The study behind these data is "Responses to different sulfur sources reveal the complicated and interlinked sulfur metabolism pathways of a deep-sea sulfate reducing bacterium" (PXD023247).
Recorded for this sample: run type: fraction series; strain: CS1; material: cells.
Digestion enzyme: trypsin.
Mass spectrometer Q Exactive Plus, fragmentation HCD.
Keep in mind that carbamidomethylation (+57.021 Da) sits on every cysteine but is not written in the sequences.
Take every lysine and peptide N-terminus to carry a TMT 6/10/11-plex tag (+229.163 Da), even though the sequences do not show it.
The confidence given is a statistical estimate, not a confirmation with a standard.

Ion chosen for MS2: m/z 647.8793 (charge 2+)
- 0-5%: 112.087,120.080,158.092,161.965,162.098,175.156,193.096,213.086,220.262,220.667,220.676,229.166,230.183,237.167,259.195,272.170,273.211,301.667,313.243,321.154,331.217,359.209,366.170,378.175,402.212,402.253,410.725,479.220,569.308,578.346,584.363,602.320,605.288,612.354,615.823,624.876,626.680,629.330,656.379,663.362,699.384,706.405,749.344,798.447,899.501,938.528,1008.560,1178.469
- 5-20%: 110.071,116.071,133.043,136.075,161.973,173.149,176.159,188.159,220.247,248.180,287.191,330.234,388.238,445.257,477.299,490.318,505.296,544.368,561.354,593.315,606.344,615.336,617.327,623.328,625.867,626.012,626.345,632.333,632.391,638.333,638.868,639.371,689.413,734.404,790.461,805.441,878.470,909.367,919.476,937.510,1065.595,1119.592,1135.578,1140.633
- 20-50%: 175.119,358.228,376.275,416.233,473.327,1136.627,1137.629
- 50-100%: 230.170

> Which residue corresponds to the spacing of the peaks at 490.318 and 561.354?
The residue mass of alanine (A) is 71.037, which matches the gap of 71.036.

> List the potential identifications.
GAFTGAANK
Certainty: near certain, 99%

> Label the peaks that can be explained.
ion	m/z
y1 +K	376.275
y2 +N	490.318
y3 +A	561.354
y4 +A	632.391
y5 +G	689.413
y6 +T	790.461
y8 +AF	1008.560
b1 +G	287.191
b2 +A	358.228
b3 +F	505.296
b4 +T	606.344
b5 +G	663.362
b6 +A	734.404
b7 +A	805.441
b8 +N	919.476
a1	259.195
a2	330.234
a3	477.299
a4	578.346
a6	706.405
p-H2O++	638.868
p-NH3++	639.371
immonium F	120.080
cleaved tag	230.170
Likely interfering peptide: GEPVSVTGYR (2+), giving y1 175.119, b2 416.233, b4 612.354, b5 699.384, y8 878.470, b7 899.501, b9 1119.592